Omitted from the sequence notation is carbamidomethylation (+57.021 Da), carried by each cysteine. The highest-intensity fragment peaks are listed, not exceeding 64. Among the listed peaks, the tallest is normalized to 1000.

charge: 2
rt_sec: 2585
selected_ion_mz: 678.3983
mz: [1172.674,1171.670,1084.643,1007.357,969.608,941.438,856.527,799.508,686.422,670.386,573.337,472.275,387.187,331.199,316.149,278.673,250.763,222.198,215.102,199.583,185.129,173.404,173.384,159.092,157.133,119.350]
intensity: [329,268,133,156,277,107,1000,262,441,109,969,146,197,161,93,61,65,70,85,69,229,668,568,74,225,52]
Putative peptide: ALSDLGLIPSTLR (0.99)
Chemical formula: C60H106N16O19; Calculated monoisotopic mass: 1354.7820 Da; Precursor error: +0.0 ppm; Share of listed intensity explained: 67%; Backbone bonds with an ion: 7 of 12; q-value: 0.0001; Protein: Leucine--tRNA ligase (leuS, A0A0D8FV22); Position in protein: 559-571; Protein's organism: Ferrimicrobium acidiphilum; Residues the ladder does not order: A1-L2, P9-R13
Peak labels: 856.527 (y8), 573.337 (y5), 686.422 (y6), 1172.674 (y11 isotope), 969.608 (y9), 1171.670 (y11), 799.508 (y7), 185.129 (b2), 157.133 (a2), 387.187 (b4), 1084.643 (y10), 670.386 (b7), 316.149 (int(LSD))

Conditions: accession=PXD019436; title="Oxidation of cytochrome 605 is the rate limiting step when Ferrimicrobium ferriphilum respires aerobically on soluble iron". Species sampled: Ferrimicrobium acidiphilum DSM 19497. Protein cleavage by trypsin. Fragment spectra were generated by HCD and measured on Orbitrap Fusion.